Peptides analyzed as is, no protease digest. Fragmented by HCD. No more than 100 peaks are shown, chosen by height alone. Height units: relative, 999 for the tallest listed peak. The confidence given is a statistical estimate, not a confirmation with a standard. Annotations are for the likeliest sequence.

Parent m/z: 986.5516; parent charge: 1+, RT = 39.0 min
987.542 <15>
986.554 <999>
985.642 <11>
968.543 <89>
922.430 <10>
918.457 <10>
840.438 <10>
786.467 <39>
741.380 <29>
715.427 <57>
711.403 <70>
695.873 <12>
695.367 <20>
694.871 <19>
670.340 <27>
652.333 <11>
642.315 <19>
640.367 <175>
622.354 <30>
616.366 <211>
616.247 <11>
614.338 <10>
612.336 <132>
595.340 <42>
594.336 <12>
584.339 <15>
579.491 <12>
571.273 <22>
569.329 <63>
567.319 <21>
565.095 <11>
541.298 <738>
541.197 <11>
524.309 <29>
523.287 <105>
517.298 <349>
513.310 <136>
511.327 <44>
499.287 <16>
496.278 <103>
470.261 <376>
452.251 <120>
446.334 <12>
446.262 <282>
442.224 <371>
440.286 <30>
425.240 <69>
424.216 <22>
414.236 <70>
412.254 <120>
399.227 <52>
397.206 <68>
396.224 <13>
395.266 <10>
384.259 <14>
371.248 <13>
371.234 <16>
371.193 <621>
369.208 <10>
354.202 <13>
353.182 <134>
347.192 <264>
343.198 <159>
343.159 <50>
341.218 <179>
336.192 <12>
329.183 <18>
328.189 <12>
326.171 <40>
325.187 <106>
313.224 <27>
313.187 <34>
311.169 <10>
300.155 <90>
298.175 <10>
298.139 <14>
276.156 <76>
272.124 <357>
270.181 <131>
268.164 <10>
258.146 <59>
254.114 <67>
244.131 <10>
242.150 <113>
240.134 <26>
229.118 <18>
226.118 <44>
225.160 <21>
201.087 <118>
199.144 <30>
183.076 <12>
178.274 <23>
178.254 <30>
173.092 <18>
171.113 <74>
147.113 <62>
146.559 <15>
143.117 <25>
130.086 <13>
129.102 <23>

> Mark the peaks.
986.554 (precursor), 541.298 (b6), 371.193 (b4), 470.261 (b5), 272.124 (b3), 517.298 (y5), 446.262 (y4), 347.192 (y3), 616.366 (y6), 341.218 (internal-AAVV), 640.367 (b7), 343.198 (a4), 270.181 (internal-AVV), 452.251 (b5-H2O), 201.087 (b2), 242.150 (internal-AAV), 523.287 (b6-H2O), 300.155 (internal-VAE), 968.543 (precursor-H2O), 276.156 (y2), 171.113 (internal-AV), 711.403 (b8), 147.113 (y1), 258.146 (y2-H2O), 786.467 (y8), 199.144 (internal-VV), 622.354 (b7-H2O), 143.117 (internal-AV-CO), 129.102 (y1-H2O), 173.092 (a2), 329.183 (y3-H2O), 499.287 (y5-H2O), 244.131 (a3), 840.438 (b9)

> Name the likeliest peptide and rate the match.
EAAVVAVAEK (confidence 99%)